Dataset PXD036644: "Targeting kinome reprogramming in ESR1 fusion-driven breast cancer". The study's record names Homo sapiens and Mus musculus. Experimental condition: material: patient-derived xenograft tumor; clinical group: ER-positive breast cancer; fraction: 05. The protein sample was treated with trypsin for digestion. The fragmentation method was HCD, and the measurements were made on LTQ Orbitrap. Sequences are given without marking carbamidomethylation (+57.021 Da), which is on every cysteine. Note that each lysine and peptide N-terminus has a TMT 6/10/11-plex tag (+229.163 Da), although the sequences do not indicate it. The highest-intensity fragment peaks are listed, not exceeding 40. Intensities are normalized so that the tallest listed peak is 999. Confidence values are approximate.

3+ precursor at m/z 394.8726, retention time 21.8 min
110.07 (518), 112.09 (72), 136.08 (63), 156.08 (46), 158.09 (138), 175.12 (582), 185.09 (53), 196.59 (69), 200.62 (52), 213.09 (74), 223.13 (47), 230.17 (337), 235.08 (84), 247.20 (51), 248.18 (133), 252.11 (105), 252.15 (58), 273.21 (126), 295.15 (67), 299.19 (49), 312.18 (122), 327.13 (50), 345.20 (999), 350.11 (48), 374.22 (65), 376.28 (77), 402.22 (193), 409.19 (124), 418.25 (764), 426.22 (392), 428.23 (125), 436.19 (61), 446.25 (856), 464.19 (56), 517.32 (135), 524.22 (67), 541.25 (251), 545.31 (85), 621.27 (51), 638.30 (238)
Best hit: DTVPDNHR 0.99
Modified residues: only the fixed ones
Chemical formula: C46[13C]4H80N15[15N]O17
Observed mass: 1181.596 Da
Stretches of unproven order: none
Ion assignments:
| m/z | ion |
|---|---|
| 175.12 | y1 |
| 312.18 | y2 |
| 426.22 | y3 |
| 541.25 | y4 |
| 638.30 | y5 |
| 345.20 | b1 |
| 446.25 | b2 |
| 545.31 | b3 |
| 158.09 | y1-17 |
| 295.15 | y2-17 |
| 409.19 | y3-17 |
| 524.22 | y4-17 |
| 621.27 | y5-17 |
| 428.23 | b2-18 |
| 418.25 | a2 |
| 517.32 | a3 |
| 185.09 | PD-28 internal |
| 213.09 | PD internal |
| 252.11 | NH internal |
| 327.13 | PDN internal |
| 464.19 | PDNH internal |
| 110.07 | imm. H |
| 112.09 | imm. R-17 |
| 230.17 | tag ion |